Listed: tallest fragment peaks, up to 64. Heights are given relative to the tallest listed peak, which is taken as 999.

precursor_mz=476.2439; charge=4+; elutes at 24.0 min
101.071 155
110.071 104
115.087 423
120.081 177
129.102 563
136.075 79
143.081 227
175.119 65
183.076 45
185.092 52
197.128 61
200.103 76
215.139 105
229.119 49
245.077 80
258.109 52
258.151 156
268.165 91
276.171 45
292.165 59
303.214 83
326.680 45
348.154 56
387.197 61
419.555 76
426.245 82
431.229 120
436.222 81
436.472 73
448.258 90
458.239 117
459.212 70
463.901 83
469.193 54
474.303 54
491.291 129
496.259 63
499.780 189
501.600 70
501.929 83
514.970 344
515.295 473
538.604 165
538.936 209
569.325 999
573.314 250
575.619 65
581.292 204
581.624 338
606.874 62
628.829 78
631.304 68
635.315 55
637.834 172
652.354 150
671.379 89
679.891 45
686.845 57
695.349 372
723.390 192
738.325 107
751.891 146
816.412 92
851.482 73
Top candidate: AAQELDEFFKAHPDRK
Match confidence: confident, 99%
Could also be: none
Precursor error: +1.8 ppm
Explained intensity: 52%
Bond coverage: 12 of 15
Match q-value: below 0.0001
Organism: Akkermansia muciniphila
Neutral mass: 1900.946 Da
Peak assignments:
ion	m/z
y1-H2O	129.102
y4	515.295
a2	115.087
y11^2	695.349
y9^2	573.314
b2	143.081
y6	723.390
y8^2	499.780
F immonium	120.081
y10^2	637.834
y4^2	258.151
Q immonium	101.071
y5	652.354
y12^2	751.891
H immonium	110.071
y13^2	816.412
y11^3	463.901
y2	303.214
y12^3 iso1	501.929
y7^2	426.245
internal-DE	245.077
y10-H2O^2	628.829
internal-AQ	200.103
y7	851.482
y12^3	501.600
internal-QE	258.109
internal-LD	229.119
y5^2	326.680
internal-FK	276.171

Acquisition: The sample was taken from Akkermansia muciniphila ATCC BAA-835. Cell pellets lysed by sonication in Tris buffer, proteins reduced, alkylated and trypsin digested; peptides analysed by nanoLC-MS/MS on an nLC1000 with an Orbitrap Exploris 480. The sample: strain: MucT (ATCC BAA-835); material: cells; medium: basal medium; treatment: vehicle control; time: 21 h. Protease for the digest: trypsin. The instrument was Orbitrap Exploris 480, and the fragmentation method was HCD.